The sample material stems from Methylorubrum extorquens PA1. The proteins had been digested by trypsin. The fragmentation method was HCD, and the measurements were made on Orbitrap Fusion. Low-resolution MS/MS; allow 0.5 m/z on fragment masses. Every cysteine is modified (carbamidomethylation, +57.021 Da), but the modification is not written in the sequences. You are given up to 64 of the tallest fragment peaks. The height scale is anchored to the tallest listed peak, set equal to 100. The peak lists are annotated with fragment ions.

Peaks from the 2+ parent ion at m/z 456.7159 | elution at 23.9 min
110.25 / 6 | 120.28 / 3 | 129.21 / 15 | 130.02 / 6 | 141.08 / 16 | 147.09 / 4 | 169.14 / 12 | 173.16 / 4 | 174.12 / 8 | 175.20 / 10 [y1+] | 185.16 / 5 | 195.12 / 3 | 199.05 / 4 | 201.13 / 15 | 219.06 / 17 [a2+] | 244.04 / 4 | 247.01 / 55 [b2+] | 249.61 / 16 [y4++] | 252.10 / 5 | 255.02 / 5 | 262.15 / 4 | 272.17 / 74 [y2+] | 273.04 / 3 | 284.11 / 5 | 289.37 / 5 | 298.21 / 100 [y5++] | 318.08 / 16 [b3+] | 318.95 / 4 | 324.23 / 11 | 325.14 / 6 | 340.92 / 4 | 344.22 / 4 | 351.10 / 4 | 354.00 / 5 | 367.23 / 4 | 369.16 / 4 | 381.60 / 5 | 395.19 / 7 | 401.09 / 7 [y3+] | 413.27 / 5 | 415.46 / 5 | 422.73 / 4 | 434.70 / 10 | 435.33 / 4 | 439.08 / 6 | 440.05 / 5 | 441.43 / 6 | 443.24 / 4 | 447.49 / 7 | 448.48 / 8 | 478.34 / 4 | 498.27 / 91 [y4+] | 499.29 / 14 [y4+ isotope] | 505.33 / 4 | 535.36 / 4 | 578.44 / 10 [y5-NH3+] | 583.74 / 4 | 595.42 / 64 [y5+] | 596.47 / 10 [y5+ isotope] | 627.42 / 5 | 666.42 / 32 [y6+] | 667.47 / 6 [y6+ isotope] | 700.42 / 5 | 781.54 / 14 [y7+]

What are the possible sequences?
MDAPPEPR, 99%

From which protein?
Short-chain fatty acid transporter (ScFAT family) (atoE, A0A2N9ARZ3), residues 1 to 8; the same sequence is also encoded elsewhere (other genes: 1).

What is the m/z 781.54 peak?
Peak m/z 781.54 -> y7+: the last 7 residues (DAPPEPR), charge 1+.